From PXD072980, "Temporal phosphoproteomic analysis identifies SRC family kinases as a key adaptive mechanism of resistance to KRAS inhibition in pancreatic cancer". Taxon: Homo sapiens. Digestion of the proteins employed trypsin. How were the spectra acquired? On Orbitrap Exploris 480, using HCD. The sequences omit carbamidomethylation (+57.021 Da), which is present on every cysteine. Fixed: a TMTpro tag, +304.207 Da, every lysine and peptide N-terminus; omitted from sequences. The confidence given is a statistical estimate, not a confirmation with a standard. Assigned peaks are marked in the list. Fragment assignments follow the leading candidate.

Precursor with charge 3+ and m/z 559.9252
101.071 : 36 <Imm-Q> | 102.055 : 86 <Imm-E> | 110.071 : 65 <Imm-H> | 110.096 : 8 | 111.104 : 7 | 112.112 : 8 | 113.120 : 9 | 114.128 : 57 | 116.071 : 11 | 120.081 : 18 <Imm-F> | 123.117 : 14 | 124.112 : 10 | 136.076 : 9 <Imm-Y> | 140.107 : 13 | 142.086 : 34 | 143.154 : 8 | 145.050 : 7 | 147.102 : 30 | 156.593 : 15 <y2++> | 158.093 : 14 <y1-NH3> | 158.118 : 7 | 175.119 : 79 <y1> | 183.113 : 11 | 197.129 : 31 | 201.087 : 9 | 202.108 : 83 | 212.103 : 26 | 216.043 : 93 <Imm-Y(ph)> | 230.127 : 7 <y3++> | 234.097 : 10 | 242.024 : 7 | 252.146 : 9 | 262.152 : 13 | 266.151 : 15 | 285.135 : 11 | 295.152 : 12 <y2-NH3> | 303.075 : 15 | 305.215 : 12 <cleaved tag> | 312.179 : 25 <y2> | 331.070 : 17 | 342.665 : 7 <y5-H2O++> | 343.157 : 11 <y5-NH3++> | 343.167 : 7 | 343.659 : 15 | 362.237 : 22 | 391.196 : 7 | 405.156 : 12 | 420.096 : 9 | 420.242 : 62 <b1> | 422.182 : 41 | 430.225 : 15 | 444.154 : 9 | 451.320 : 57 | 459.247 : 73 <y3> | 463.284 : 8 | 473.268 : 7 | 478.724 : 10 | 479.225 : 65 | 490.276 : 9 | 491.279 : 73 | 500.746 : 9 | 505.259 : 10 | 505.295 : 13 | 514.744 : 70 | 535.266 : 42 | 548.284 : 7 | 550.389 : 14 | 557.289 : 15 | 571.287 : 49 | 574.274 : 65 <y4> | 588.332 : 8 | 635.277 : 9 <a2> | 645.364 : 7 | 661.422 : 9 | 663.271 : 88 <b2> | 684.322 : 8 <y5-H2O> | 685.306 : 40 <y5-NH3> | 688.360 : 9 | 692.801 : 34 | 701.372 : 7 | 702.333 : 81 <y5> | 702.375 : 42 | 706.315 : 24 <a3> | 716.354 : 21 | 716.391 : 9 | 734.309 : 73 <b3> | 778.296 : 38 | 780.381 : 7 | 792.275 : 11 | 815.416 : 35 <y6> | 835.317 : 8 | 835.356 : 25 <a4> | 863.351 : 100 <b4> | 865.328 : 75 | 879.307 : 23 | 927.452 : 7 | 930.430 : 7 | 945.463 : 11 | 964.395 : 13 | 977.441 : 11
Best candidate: DY[Phospho]AEIQDFHR (prob. 0.99)
Modifications: phosphorylation on Y2
Monoisotopic mass: 1676.7520 Da
Precursor error: +1.0 ppm
Intensity explained: 45%
Bond coverage: 9 of 9
Taxon: Homo sapiens
Measured neutral mass: 1676.754 Da